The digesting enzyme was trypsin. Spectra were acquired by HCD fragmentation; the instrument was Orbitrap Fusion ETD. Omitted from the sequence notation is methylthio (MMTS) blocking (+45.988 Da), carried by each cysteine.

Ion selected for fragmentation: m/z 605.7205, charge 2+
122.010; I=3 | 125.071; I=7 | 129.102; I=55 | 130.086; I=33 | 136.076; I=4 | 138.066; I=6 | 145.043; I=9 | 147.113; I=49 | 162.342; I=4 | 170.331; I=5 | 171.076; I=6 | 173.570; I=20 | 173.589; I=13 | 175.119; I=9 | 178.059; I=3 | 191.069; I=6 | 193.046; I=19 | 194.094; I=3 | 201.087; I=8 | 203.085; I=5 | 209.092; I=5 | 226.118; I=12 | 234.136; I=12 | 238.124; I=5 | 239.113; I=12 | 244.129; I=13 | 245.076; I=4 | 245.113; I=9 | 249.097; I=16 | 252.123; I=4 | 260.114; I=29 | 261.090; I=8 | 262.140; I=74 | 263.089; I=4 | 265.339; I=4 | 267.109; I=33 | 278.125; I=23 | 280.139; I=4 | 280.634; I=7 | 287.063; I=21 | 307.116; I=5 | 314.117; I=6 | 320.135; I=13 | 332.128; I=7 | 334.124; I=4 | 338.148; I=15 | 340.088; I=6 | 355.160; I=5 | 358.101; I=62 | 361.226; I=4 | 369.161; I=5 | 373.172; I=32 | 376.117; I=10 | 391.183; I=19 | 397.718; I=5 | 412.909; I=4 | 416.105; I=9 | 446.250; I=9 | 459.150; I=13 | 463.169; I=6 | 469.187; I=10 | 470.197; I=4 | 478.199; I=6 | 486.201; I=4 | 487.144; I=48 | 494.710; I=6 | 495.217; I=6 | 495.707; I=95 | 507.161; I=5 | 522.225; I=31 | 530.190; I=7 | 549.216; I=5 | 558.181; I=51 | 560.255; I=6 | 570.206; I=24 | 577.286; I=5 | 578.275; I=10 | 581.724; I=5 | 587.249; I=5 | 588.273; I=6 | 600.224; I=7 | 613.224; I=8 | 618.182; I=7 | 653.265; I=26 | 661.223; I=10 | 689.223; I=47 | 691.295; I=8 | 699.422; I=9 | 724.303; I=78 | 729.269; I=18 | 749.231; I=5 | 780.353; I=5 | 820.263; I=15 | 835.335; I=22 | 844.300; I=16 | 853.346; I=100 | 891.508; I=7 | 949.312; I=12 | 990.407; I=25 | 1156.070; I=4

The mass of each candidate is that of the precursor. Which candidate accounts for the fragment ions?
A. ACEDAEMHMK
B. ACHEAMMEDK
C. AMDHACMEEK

The answer is B. Matched b and y ions per candidate: 5 for A, 16 for B and 3 for C.

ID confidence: 99%
Annotated peaks:
129.10,y(1)-H2O
130.09,y(1)-NH3
147.11,y(1)
193.05,a(2)
201.09,int. EA
203.09,int. AM
239.11,int. HE-CO
244.13,y(2)-H2O
245.08,int. ED
245.11,y(2)-NH3
249.10,int. HE-H2O
261.09,int. ME
262.14,y(2)
263.09,int. MM
267.11,int. HE
287.06,int. CH
314.12,int. EAM-H2O
320.14,int. HEA-H2O
332.13,int. EAM
334.12,int. AMM
338.15,int. HEA
340.09,b(3)-H2O
358.10,b(3)
373.17,y(3)-H2O
376.12,int. MED
391.18,y(3)
416.11,int. CHE
459.15,a(4)
463.17,int. EAMM
469.19,int. HEAM
487.14,b(4)
495.71,y(8)++
507.16,int. MMED
522.23,y(4)
530.19,a(5)
558.18,b(5)
570.21,y(9)++
653.27,y(5)
661.22,a(6)
689.22,b(6)
724.30,y(6)
820.26,b(7)
835.34,y(7)-H2O
853.35,y(7)
949.31,b(8)
990.41,y(8)